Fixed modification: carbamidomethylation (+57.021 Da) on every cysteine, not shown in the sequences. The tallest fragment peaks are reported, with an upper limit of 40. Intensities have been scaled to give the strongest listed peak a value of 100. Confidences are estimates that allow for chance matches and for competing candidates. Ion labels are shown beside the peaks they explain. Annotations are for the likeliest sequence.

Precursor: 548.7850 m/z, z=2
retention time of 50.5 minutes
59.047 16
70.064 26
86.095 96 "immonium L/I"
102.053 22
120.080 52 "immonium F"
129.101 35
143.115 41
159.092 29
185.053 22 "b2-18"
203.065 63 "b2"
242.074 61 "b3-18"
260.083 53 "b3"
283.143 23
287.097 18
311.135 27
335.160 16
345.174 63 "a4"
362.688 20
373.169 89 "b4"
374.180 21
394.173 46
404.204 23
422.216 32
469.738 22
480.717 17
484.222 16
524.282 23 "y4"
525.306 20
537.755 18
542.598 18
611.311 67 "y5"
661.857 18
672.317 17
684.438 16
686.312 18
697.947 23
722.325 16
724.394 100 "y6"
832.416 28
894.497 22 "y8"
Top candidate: DSGIISFTTR, 99%
Modifications: none
Theoretical neutral mass: 1095.5560 Da
Error: -0.5 ppm
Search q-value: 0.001
Order not fixed by the main ion series: D1-S2, F7-R10

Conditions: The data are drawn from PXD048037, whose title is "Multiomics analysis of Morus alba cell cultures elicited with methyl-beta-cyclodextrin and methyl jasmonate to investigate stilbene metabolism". Sample organism: Morus alba. The protein sample was treated with trypsin for digestion. The peptide ions were fragmented by CID; the mass spectrometer was 6550 iFunnel Q-TOF LC/MS.